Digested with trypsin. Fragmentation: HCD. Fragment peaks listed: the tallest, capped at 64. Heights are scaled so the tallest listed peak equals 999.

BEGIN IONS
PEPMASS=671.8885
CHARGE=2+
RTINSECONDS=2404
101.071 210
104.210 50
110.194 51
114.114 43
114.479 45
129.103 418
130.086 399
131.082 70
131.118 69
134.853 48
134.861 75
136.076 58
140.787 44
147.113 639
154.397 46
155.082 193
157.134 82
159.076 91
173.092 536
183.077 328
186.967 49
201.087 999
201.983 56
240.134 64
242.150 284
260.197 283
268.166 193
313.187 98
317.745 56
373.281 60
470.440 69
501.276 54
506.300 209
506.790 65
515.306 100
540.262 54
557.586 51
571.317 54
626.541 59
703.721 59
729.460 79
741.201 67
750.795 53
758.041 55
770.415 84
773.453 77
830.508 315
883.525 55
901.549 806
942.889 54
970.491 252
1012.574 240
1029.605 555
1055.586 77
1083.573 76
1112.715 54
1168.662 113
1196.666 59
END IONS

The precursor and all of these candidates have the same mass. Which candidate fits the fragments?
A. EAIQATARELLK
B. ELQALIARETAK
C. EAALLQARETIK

Choice A, EAIQATARELLK. Series b and y, matched ions: 12 for A, 3 for B and 5 for C.

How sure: 98%
Identified fragments:
101.071	Q immonium
129.103	y1-H2O
130.086	y1-NH3
147.113	y1
173.092	a2
183.077	b2-H2O
201.087	b2
242.150	internal IQ
260.197	y2
313.187	internal AIQ
373.281	y3
506.300	y9-H2O²⁺
506.790	y9-NH3²⁺
515.306	y9²⁺
729.460	y6
830.508	y7
901.549	y8
970.491	b9
1012.574	y9-NH3
1029.605	y9
1055.586	a10
1083.573	b10
1168.662	a11
1196.666	b11